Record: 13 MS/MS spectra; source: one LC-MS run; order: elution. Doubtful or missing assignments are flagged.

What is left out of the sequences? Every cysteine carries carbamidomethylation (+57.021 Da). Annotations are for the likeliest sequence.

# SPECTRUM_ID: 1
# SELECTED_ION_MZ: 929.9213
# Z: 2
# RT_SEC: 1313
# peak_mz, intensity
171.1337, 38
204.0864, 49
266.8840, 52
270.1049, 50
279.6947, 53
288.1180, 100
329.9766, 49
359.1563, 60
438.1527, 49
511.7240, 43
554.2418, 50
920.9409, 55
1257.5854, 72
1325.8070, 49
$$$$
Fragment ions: y12 (1257.5854) | b3 +[Acetyl]-SSA (288.1180) | b4 +A (359.1563) | b3-H2O (270.1049)
Interpretation: [Acetyl]-SSAAENGEAAPGKQNEEK
Probability: 0.60
Observed mass: 1857.828 Da

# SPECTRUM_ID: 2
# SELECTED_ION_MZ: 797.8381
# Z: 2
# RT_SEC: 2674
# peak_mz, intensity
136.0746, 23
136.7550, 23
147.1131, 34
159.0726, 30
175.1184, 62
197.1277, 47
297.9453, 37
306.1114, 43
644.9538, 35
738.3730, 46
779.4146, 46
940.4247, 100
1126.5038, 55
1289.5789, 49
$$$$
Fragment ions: y1 +K (147.1131) | y6 (738.3730) | y8 +SD (940.4247) | y9 +W (1126.5038) | y10 +Y (1289.5789) | b3 +GTM[Oxidation] (306.1114) | immonium Y (136.0746)
Interpretation: GTM[Oxidation]YWSDWGNHPK
Probability: 0.90
Modifications: oxidation on M3
Calculated mass: 1593.6671 Da
Mass error: -3.4 ppm
Explained intensity: 56%
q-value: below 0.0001
From protein: Prolow-density lipoprotein receptor-related protein 1 (LRP1, Q07954)
Position in protein: 4013-4025
Observed mass: 1593.662 Da
Order not fixed by the main ion series: G1-M3, S6-D7, W8-P12

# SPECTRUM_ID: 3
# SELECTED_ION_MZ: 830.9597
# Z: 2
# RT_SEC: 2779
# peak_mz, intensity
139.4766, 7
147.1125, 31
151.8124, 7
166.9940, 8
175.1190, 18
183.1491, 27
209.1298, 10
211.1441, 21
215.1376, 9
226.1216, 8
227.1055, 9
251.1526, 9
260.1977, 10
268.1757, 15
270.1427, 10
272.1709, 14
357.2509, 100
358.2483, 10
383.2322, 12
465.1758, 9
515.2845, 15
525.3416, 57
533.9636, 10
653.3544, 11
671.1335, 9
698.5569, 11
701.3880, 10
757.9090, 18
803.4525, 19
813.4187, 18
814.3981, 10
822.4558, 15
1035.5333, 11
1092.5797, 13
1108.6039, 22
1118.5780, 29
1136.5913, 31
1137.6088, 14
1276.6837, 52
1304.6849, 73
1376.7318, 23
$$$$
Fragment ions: y1 +K (147.1125) | y2 +L (260.1977) | y3 +P (357.2509) | y5 +PA (525.3416) | y13 (1376.7318) | b9 (1035.5333) | b10 +T (1136.5913) | b12 +PA (1304.6849) | b14++ +PL (757.9090) | b2-NH3 (268.1757) | b10-H2O (1118.5780) | a12 (1276.6837) | p-NH3++ (822.4558) | int(PL-CO) (183.1491) | int(PL) (211.1441)
Interpretation: KRPTGSFNFTPAPLK
Probability: 0.90
Modifications: none
Calculated mass: 1659.9097 Da
Mass error: -2.9 ppm
Explained intensity: 63%
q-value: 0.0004
Observed mass: 1659.905 Da
Order not fixed by the main ion series: K1-R2, P3-F9, P11-A12

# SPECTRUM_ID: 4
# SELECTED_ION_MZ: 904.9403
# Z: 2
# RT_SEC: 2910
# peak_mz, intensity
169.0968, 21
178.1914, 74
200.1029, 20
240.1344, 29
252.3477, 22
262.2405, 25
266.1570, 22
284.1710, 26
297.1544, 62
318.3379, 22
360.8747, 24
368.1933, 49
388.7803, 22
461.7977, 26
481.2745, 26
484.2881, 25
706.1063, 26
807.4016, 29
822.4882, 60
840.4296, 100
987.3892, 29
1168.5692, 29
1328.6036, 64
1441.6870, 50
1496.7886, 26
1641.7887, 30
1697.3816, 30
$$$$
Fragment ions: y2 +HK (284.1710) | y4 +SL (484.2881) | y7 +PLQ (822.4882) | y10 +EGC (1168.5692) | y11 +C (1328.6036) | y12 +L (1441.6870) | b2 +AP (169.0968) | b3 +A (240.1344) | b4 +Q (368.1933) | b5 +L (481.2745) | b9 (987.3892) | int(AQ) (200.1029) | int(PAQ) (297.1544)
Interpretation: APAQLCEGCPLQSLHK
Probability: 0.99
Modifications: only the fixed ones
Calculated mass: 1807.8709 Da
Mass error: -2.7 ppm
Explained intensity: 51%
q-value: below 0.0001
From protein: TBC1 domain family member 1 (TBC1D1, Q86TI0)
Position in protein: 382-397
Observed mass: 1807.866 Da
Order not fixed by the main ion series: A1-P2, E7-C9, P10-Q12, S13-L14, H15-K16

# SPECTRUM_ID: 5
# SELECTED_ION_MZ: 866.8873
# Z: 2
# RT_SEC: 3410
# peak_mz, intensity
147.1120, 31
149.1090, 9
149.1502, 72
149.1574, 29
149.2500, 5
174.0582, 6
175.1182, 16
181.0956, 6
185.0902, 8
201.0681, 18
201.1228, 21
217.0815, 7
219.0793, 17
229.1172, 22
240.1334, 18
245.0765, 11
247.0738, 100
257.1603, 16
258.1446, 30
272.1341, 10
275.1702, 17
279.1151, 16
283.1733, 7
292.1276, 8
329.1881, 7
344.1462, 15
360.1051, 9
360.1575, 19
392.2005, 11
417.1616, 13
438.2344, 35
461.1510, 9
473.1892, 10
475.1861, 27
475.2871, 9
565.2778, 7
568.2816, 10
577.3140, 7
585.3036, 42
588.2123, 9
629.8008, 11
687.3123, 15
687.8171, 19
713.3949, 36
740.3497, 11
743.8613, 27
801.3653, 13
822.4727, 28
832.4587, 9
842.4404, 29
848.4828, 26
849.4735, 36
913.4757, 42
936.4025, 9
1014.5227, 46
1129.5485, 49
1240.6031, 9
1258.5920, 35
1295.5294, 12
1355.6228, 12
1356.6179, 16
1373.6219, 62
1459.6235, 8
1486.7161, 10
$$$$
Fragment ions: y1 +K (147.1120) | y2 +Q (275.1702) | y3 +Y (438.2344) | y4 +F (585.3036) | y5 +K (713.3949) | y6 +E (842.4404) | y7 +A (913.4757) | y8 +T (1014.5227) | y9 +D (1129.5485) | y9++ (565.2778) | y10 +E (1258.5920) | y10++ (629.8008) | y11 +D (1373.6219) | y11++ (687.3123) | y12 +L (1486.7161) | y12++ (743.8613) | y13++ +D (801.3653) | b2 +MD (247.0738) | b3 +L (360.1575) | b4 +D (475.1861) | b11 (1295.5294) | y2-H2O (257.1603) | y2-NH3 (258.1446) | y4-NH3 (568.2816) | y11-H2O (1355.6228) | a2 (219.0793) | int(DL-CO) (201.1228) | int(DT) (217.0815) | int(DL) (229.1172) | int(DE) (245.0765) | int(YQ) (292.1276) | int(DLD) (344.1462) | int(DED) (360.1051) | int(EDTA) (417.1616) | int(DEDT) (461.1510) | int(DLDE) (473.1892) | y11++ 13C (687.8171) | y11-H2O 13C (1356.6179)
Interpretation: MDLDEDTAEKFYQK
Probability: 0.99
Modifications: none
Calculated mass: 1731.7662 Da
Mass error: -3.5 ppm
Explained intensity: 70%
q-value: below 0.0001
From protein: 3-keto-steroid reductase/17-beta-hydroxysteroid dehydrogenase 7 (HSD17B7, P56937)
Position in protein: 302-315
Observed mass: 1731.760 Da
Order not fixed by the main ion series: none

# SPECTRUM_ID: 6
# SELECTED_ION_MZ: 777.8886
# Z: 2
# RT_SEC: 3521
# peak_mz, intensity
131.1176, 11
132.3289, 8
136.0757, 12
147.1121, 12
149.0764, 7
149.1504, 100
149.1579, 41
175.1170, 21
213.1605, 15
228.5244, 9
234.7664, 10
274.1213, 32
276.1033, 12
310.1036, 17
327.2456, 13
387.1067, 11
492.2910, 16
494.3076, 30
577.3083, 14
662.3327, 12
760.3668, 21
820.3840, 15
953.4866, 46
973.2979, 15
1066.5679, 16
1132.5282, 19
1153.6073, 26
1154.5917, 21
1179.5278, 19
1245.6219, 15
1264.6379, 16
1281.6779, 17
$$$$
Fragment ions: y1 +K (147.1121) | y4 +PHL (494.3076) | y8 (953.4866) | y9 +L (1066.5679) | y10 +S (1153.6073) | y10++ (577.3083) | y11 +Q (1281.6779) | b2 +LC (274.1213) | y11-NH3 (1264.6379)
Interpretation: LCQSLGELCPHLK
Probability: 0.99
Modifications: only the fixed ones
Calculated mass: 1553.7694 Da
Mass error: -4.4 ppm
Explained intensity: 32%
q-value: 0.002
From protein: Conserved oligomeric Golgi complex subunit 1 (COG1, Q8WTW3)
Position in protein: 617-629
Observed mass: 1553.763 Da
Order not fixed by the main ion series: L1-C2, G6-C9, P10-L12

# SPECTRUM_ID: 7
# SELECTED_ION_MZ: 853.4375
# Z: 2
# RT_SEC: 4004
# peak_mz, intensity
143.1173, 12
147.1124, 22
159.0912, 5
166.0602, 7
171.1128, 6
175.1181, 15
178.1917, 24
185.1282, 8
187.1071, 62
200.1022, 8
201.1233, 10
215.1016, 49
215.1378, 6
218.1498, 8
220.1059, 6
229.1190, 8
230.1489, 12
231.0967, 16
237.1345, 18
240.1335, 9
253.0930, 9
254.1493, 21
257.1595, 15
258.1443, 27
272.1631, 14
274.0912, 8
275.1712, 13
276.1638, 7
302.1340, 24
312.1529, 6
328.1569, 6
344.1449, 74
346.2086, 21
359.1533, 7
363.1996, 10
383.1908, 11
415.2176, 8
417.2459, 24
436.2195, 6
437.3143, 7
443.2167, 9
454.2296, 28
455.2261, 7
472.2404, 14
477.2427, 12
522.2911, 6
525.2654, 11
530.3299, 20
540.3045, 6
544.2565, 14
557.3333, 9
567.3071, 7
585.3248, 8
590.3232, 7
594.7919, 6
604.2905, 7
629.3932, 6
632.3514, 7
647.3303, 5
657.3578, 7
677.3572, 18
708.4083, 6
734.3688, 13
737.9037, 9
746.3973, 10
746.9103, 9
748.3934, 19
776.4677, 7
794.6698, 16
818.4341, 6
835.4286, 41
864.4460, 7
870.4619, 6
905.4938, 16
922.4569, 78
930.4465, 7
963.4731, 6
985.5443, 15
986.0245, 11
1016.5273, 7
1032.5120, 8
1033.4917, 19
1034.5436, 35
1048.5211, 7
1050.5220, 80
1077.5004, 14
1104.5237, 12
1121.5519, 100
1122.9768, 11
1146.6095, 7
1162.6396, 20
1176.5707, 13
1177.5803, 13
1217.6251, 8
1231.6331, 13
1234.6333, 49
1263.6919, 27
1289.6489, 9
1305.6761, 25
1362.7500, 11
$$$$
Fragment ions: y1 +R (175.1181) | y2 +T (276.1638) | y3 +S (363.1996) | y4 +N (477.2427) | y5 +L (590.3232) | y6 +S (677.3572) | y7 +A (748.3934) | y8 +S (835.4286) | y9 +S (922.4569) | y10 +Q (1050.5220) | y11 +A (1121.5519) | y12 +L (1234.6333) | y13 +A (1305.6761) | b2 +GL (171.1128) | b3 +T (272.1631) | b5 +EA (472.2404) | b6 +L (585.3248) | y10-H2O (1032.5120) | y10-NH3 (1033.4917) | y11-NH3 (1104.5237) | y12-NH3 (1217.6251) | b3-H2O (254.1493) | b4-H2O (383.1908) | b5-H2O (454.2296) | b6-H2O (567.3071) | a2 (143.1173) | a6 (557.3333) | int(TEA) (302.1340) | int(LTEA) (415.2176)
Interpretation: GLTEALAQSSASLNSTR
Probability: 0.99
Modifications: none
Calculated mass: 1704.8642 Da
Mass error: -2.2 ppm
Explained intensity: 41%
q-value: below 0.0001
From protein: Rootletin (CROCC, Q5TZA2)
Position in protein: 1730-1746
Observed mass: 1704.860 Da
Order not fixed by the main ion series: G1-L2

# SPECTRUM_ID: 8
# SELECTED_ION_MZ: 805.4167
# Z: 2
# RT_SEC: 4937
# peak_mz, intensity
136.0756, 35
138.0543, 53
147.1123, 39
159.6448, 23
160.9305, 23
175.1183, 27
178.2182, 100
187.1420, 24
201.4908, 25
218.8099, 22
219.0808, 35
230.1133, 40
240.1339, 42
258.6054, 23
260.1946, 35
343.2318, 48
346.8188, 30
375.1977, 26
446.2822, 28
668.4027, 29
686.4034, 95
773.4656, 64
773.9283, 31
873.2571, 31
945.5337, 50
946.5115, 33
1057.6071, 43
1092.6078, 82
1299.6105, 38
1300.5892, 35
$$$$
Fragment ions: y1 +K (147.1123) | y2 +L (260.1946) | y6 (686.4034) | y8 +MK (945.5337) | y9 +F (1092.6078) | b2 +AM[Oxidation] (219.0808) | y6-H2O (668.4027)
Interpretation: AM[Oxidation]EGIFMKPSELLK
Probability: 0.90
Modifications: oxidation on M2
Calculated mass: 1608.8255 Da
Mass error: -4.2 ppm
Explained intensity: 30%
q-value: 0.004
From protein: Stromal cell-derived factor 2 (SDF2, Q99470)
Position in protein: 190-203
Observed mass: 1608.819 Da
Order not fixed by the main ion series: A1-M2, E3-I5, M7-K8, P9-L12

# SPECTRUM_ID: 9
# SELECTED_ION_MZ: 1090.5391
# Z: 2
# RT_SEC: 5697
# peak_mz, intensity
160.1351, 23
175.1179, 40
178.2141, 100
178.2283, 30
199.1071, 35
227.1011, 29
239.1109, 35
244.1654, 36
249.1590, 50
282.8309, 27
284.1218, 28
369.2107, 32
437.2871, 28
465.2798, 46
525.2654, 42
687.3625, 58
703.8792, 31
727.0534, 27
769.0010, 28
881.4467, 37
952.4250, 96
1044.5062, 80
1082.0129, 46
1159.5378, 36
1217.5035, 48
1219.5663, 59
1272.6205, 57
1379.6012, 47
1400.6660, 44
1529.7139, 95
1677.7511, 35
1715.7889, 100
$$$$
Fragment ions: y1 +R (175.1179) | y8 (881.4467) | y9 +Y (1044.5062) | y10 +D (1159.5378) | y11 +L (1272.6205) | y12 +Q (1400.6660) | y13 +E (1529.7139) | y14 +W (1715.7889) | b4 (465.2798) | a4 (437.2871) | p-NH3++ (1082.0129)
Interpretation: LLTHWEQLDYGVQFTSSR
Probability: 0.90
Modifications: none
Calculated mass: 2179.0698 Da
Mass error: -2.8 ppm
Explained intensity: 40%
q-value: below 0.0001
From protein: ORM1-like protein 1 (ORMDL1, Q9P0S3)
Position in protein: 82-99
Observed mass: 2179.064 Da
Order not fixed by the main ion series: L1-H4, G11-S17

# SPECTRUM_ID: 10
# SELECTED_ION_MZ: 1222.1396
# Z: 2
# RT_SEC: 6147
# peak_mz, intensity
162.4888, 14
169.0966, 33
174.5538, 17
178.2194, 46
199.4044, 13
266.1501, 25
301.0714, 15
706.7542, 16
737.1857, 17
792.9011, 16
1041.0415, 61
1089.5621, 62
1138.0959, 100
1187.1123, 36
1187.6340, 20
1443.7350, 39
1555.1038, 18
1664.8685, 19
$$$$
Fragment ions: y13 (1443.7350) | y20++ (1041.0415) | y21++ +P (1089.5621) | y22++ +P (1138.0959) | b2 +AP (169.0966) | b3 +P (266.1501)
Interpretation: APPPPPLAASTPLLHGEFGSYPAR
Probability: 0.60
Observed mass: 2442.265 Da

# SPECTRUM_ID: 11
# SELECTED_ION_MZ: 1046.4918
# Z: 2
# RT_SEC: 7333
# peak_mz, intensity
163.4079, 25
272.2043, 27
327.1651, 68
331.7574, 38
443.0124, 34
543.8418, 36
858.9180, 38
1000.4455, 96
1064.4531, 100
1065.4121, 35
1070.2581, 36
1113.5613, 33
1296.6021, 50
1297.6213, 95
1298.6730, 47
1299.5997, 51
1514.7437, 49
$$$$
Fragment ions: y8 (1064.4531) | b13 (1514.7437) | y8-CH4SO (1000.4455)
Interpretation: GEITLSQWIPLM[Oxidation]EENCR
Probability: 0.60
Observed mass: 2090.969 Da

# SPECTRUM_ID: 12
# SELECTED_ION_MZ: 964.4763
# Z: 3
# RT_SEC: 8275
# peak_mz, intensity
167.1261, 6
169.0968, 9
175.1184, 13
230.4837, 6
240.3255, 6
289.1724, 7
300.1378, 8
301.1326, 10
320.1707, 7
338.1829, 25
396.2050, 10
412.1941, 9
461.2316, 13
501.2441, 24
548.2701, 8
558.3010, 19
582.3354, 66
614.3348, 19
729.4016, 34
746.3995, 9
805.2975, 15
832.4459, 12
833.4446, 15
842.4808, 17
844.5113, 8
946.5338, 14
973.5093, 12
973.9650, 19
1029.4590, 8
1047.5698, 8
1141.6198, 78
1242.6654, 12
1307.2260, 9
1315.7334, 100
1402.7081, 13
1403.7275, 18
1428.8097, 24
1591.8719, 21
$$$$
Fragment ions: y1 +R (175.1184) | y6 (582.3354) | y7 +F (729.4016) | y8 +L (842.4808) | y11 +PAM (1141.6198) | y12 +T (1242.6654) | y13 +C (1402.7081) | b9 (946.5338) | int(PAM) (300.1378) | int(PSLYS) (548.2701)
Interpretation: LSPSLYSVVPASQCCTPAMLFPAPAAR
Probability: 0.90
Modifications: only the fixed ones
Calculated mass: 2890.4180 Da
Mass error: -3.8 ppm
Explained intensity: 37%
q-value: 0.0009
From protein: GPI-N-acetylgalactosamine transferase PGAP4 (PGAP4, Q9BRR3)
Position in protein: 319-345
Observed mass: 2890.407 Da
Order not fixed by the main ion series: L1-V9, P10-C14, P17-M19, P22-A26

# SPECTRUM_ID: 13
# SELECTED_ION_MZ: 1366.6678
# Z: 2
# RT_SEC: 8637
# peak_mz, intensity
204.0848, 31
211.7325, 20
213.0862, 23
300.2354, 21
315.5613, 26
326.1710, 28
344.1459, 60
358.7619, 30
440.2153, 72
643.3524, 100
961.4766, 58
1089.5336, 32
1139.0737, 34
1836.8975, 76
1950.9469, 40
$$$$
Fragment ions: y6 (643.3524) | y9 +GNF (961.4766) | y10 +Q (1089.5336) | y16 (1836.8975) | y17 +N (1950.9469) | b3 +DDL (344.1459) | int(PD) (213.0862) | int(LPD) (326.1710) | int(PDLN) (440.2153)
Interpretation: DDLLPDLNPVEQFFQGNFPGSVQR
Probability: 0.90
Modifications: none
Calculated mass: 2731.3242 Da
Mass error: -1.2 ppm
Explained intensity: 75%
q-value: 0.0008
From protein: Retinal-specific phospholipid-transporting ATPase ABCA4 (ABCA4, P78363)
Position in protein: 2176-2199
Observed mass: 2731.321 Da
Order not fixed by the main ion series: D1-L3, L4-L7, P9-F14, G16-F18, P19-R24

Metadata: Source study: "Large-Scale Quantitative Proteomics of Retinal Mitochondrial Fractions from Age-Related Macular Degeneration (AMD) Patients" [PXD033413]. The sample comes from Homo sapiens. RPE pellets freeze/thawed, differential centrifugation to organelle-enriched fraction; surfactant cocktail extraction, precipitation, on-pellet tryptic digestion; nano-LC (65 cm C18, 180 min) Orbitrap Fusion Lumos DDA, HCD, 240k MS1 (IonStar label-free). Sample details: material: retinal pigment epithelium, organelle-enriched fraction; clinical group: no AMD (Minnesota Grading System stage 1). Digestion of the proteins employed trypsin. MS instrument: Orbitrap Fusion Lumos.